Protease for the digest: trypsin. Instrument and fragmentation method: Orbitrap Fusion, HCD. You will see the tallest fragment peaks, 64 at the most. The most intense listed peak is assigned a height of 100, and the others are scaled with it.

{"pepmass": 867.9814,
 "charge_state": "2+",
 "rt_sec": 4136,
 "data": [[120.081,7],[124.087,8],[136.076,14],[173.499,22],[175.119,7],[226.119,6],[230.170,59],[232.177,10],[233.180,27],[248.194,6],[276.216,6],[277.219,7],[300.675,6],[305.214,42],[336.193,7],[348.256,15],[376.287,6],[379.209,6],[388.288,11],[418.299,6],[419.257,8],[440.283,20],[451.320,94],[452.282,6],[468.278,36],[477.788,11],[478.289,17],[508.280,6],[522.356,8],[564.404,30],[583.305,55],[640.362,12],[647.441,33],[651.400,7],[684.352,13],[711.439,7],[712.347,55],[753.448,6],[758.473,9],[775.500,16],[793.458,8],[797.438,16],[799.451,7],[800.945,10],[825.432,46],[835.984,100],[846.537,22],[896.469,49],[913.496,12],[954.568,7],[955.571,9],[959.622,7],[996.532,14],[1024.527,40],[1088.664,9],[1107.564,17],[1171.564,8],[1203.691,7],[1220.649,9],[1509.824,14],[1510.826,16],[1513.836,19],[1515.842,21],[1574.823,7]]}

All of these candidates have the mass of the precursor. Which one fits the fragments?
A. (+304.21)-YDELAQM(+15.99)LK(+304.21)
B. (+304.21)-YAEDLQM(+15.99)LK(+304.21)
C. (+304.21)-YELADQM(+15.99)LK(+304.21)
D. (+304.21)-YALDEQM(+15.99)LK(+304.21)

Option: A; peptide: (+304.21)-YDELAQM(+15.99)LK(+304.21). Compare the matched b and y ions: 10 for A, 7 for B, 7 for C and 7 for D.

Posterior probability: 99%
Ion assignments:
- immonium Y, 136.076
- intact tag, 305.214
- a1, 440.283
- y1, 451.320
- b1, 468.278
- y2, 564.404
- b2, 583.305
- y3-CH4SO, 647.441
- a3, 684.352
- y3, 711.439
- b3, 712.347
- y4-CH4SO, 775.500
- a4, 797.438
- b4, 825.432
- p-CH4SO 2+, 835.984
- y5-CH4SO, 846.537
- b5, 896.469
- y6-CH4SO, 959.622
- a6, 996.532
- b6, 1024.527
- y7-CH4SO, 1088.664
- b7-CH4SO, 1107.564
- b7, 1171.564
- y8-CH4SO, 1203.691
- b8-CH4SO, 1220.649